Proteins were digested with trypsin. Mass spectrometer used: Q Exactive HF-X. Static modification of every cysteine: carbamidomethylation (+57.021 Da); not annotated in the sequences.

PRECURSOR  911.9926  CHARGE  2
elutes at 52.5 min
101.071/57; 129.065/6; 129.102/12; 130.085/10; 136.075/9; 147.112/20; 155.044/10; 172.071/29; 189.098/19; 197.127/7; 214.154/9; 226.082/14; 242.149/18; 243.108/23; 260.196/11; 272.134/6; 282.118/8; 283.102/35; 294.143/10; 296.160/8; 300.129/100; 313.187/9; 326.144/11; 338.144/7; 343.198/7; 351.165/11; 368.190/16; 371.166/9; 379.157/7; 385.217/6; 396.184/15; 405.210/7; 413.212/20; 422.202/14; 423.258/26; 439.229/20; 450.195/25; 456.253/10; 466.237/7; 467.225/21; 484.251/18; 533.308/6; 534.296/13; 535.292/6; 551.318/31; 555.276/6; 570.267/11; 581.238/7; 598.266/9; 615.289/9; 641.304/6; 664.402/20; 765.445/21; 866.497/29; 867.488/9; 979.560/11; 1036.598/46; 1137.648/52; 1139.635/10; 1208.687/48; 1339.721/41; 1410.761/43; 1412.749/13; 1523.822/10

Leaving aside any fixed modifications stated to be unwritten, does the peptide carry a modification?
No, none to report.

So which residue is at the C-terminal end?
Lysine, written K.

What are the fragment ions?
147.11 → y1 +K
260.20 → y2 +L
423.26 → y3 +Y
551.32 → y4 +Q
664.40 → y5 +L
765.45 → y6 +T
866.50 → y7 +T
1036.60 → y9 +GL
1137.65 → y10 +T
1208.69 → y11 +A
1339.72 → y12 +M
1410.76 → y13 +A
172.07 → b2 +GN
300.13 → b3 +Q
413.21 → b4 +L
484.25 → b5 +A
615.29 → b6 +M
129.10 → y1-H2O
130.09 → y1-NH3
533.31 → y4-H2O
534.30 → y4-NH3
155.04 → b2-NH3
282.12 → b3-H2O
283.10 → b3-NH3
396.18 → b4-NH3
466.24 → b5-H2O
467.23 → b5-NH3
598.27 → b6-NH3
272.13 → a3
385.22 → a4
456.25 → a5
214.15 → internal QL-CO
242.15 → internal QL
243.11 → internal NQ
313.19 → internal QLA
343.20 → internal TLQ
405.21 → internal LQY
101.07 → imm Q
136.08 → imm Y

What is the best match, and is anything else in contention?
GNQLAMATGLTTLQYLK
ID confidence: 99%
Not ruled out: none in contention

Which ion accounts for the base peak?
m/z 300.129 is labelled b3, which refers to the first 3 residues (GNQ), charge 1+.

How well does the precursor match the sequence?
The mass error is +2.6 ppm, as the calculated m/z is 911.9902.